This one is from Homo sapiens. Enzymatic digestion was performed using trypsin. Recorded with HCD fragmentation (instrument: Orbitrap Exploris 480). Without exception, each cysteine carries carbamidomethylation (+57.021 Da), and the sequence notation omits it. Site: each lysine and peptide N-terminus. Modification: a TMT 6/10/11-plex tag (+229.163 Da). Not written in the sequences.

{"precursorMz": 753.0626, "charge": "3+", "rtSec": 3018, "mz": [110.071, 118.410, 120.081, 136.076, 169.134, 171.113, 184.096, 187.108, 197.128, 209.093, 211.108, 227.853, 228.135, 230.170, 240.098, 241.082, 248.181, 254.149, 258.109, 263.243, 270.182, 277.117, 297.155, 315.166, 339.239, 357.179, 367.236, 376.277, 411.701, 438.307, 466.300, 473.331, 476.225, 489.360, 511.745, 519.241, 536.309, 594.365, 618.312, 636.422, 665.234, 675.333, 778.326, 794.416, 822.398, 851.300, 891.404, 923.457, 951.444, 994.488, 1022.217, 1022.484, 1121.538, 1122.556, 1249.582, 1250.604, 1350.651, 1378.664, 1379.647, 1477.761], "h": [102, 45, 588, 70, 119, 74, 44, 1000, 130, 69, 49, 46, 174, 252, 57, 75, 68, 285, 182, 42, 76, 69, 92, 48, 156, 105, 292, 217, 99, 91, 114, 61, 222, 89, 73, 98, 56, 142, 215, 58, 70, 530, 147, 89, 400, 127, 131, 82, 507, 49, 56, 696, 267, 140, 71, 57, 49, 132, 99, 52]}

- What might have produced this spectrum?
  #1 ECVGFEAVQEVPVGLVQPA, probability 99%

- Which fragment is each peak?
  y2 (187.108) | y3 (315.166) | b2 (519.241) | b3 (618.312) | b4 (675.333) | b5 (822.398) | b6 (951.444) | b7 (1022.484) | b8 (1121.538) | b10 (1378.664) | y3-H2O (297.155) | a7 (994.488) | a10 (1350.651) | internal VP-CO (169.134) | internal AV (171.113) | internal VP (197.128) | internal VQ (228.135) | internal QE-H2O (240.098) | internal PVG (254.149) | internal QE (258.109) | internal VGL (270.182) | internal FE (277.117) | internal VQE (357.179) | internal PVGL (367.236) | internal PVGLV (466.300) | internal PVGLVQ (594.365) | immonium F (120.081) | cleaved tag (230.170)

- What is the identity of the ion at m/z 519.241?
  It is b2 at m/z 519.241: the first 2 residues (EC), charge 1+.